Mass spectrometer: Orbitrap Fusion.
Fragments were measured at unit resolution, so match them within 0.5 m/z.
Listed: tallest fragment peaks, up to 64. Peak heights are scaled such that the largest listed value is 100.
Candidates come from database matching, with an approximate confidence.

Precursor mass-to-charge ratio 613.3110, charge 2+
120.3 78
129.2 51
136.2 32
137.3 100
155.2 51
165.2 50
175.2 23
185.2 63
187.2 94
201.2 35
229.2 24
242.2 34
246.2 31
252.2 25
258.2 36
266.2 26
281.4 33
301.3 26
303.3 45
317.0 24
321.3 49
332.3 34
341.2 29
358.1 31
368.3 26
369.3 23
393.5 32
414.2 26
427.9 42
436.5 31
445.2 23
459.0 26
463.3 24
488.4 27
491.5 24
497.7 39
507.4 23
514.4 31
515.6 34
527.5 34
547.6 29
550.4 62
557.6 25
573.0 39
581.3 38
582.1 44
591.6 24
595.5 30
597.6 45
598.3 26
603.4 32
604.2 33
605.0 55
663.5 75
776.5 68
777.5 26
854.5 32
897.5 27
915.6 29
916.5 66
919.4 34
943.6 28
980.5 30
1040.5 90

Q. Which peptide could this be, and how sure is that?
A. MNGM(+15.99)LLNDR(+10.01)K(+8.01)
Confidence: very strong
Also possible: n/a

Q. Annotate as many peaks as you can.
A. 155.2 (y1) | 229.2 (b2-NH3) | 246.2 (b2) | 303.3 (b3) | 321.3 (y2) | 332.3 (y5^2) | 550.4 (y4) | 604.2 (precursor-H2O^2) | 663.5 (y5) | 776.5 (y6) | 777.5 (y6 iso1) | 980.5 (y8)

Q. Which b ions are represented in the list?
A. b2 and b3.

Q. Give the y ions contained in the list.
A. y1, y2, y4, y5, y6 and y8.

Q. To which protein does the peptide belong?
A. Polyadenylate-binding protein 1 (PABPC1, P11940), residues 158 to 167; number of other genes with the same peptide: 2.

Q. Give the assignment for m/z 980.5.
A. At m/z 980.5 the ion is y8, which denotes the last 8 residues (GMLLNDRK), charge 1+.